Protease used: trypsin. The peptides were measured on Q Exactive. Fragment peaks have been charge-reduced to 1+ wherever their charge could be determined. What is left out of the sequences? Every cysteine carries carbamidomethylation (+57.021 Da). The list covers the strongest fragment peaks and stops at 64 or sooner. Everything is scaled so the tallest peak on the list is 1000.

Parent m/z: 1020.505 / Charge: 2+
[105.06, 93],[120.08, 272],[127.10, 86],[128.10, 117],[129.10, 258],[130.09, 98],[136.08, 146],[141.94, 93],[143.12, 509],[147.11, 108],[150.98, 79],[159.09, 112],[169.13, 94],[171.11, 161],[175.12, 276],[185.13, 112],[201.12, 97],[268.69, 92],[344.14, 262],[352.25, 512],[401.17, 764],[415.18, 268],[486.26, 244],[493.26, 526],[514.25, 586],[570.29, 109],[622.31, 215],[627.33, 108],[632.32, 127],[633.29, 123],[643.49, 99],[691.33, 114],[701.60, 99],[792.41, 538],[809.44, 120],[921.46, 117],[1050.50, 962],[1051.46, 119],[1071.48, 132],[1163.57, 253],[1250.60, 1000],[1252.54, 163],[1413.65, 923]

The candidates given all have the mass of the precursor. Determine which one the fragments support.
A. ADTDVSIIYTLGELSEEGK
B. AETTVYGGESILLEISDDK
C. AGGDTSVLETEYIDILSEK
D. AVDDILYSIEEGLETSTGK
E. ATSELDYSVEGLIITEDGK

It is D, AVDDILYSIEEGLETSTGK. Ion matches (b and y): 1 for A, 1 for B, 1 for C, 13 for D and 1 for E.

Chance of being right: 99%
Annotated peaks: 147.11 y1, 493.26 y5, 622.31 y6, 792.41 y8, 921.46 y9, 1050.50 y10, 1163.57 y11, 1250.60 y12, 1413.65 y13, 171.11 b2, 401.17 b4, 514.25 b5, 627.33 b6, 129.10 y1-H2O, 130.09 y1-NH3, 143.12 a2, 486.26 a5, 201.12 int. SI, 344.14 int. DDI, 136.08 imm(Y)